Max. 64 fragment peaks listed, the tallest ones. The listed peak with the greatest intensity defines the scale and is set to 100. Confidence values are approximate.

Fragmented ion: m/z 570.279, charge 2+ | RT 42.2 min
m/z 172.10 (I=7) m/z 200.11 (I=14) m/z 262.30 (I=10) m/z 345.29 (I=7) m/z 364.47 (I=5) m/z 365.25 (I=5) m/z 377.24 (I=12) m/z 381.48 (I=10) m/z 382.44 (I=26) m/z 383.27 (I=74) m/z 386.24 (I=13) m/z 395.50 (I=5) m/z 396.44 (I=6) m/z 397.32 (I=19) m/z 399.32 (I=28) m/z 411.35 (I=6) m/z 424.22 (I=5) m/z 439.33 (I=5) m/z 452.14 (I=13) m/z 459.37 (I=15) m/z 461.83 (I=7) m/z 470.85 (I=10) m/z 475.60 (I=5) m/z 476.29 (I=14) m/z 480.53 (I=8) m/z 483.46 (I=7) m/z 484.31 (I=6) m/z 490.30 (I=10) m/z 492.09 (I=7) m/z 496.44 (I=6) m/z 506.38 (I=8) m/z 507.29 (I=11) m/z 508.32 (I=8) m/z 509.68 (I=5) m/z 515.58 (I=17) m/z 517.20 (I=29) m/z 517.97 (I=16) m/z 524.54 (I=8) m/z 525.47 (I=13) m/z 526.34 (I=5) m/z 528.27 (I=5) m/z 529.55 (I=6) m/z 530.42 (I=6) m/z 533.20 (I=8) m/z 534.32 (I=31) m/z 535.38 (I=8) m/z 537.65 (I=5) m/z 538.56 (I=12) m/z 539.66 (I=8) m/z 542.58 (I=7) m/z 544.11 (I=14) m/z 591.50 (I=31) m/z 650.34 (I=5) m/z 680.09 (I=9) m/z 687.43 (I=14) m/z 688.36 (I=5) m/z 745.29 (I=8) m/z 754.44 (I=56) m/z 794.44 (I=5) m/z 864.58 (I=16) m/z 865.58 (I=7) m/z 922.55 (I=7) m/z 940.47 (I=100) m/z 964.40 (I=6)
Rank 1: [Carbamidomethyl]-AAWYTIDSR
Conf.: 70%
Other candidates: none in contention
Peak annotations:
y7: 940.47
y6: 754.44
y5: 591.50
b2: 200.11
b3: 386.24
y3: 377.24
y2: 262.30
y7²⁺: 470.85
y4: 490.30
y8²⁺: 506.38
y7-H2O: 922.55
a2: 172.10
b5: 650.34

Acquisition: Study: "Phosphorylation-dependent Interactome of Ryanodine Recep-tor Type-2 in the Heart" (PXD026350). The sample analysed here came from Mus musculus. Sample details: material: heart ventricle lysate; treatment: anti-RyR2 antibody. Proteins were proteolysed with trypsin. MS/MS on LTQ Orbitrap Discovery, fragmentation by CID. Low-resolution MS/MS; allow 0.5 m/z on fragment masses.